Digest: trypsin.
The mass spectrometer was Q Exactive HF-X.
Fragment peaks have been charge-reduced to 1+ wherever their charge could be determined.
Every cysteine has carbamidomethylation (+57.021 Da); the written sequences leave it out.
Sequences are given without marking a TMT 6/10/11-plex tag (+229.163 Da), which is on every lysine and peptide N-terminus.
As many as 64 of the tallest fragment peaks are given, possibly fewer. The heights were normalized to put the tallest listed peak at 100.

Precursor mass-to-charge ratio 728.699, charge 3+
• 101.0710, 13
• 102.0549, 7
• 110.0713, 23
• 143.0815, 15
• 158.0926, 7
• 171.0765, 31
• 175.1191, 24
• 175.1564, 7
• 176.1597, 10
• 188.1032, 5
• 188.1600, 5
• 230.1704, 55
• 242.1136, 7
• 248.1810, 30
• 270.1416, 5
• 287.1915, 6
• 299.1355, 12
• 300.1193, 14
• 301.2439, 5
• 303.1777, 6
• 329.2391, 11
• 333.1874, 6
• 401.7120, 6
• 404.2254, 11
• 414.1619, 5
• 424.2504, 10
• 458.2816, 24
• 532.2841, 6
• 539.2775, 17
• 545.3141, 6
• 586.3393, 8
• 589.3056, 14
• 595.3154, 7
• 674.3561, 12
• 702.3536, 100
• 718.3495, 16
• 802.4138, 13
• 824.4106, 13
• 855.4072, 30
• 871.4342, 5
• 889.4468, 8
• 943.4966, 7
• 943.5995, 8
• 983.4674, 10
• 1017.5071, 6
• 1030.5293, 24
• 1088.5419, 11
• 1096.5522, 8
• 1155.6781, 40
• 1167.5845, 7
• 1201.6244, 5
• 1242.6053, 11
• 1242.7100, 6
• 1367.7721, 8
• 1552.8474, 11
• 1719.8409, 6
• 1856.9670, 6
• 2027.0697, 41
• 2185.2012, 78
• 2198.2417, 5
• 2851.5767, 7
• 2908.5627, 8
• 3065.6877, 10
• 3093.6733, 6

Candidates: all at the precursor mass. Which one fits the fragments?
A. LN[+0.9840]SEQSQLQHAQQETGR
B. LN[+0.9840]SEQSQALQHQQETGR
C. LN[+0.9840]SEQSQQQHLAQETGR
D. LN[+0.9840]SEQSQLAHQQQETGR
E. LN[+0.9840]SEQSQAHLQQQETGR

Choose B, LN[+0.9840]SEQSQALQHQQETGR.

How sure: almost certain
Fragment annotation: 175.1191 -> y1 | 333.1874 -> y3 | 718.3495 -> y6 | 855.4072 -> y7 | 983.4674 -> y8 | 1096.5522 -> y9 | 1167.5845 -> y10 | 458.2816 -> b2 | 545.3141 -> b3 | 674.3561 -> b4 | 802.4138 -> b5 | 889.4468 -> b6 | 1017.5071 -> b7 | 1088.5419 -> b8 | 1201.6244 -> b9 | 158.0926 -> y1-17 | 871.4342 -> b6-18 | 101.0710 -> imm Q | 102.0549 -> imm E | 110.0713 -> imm H | 230.1704 -> tag ion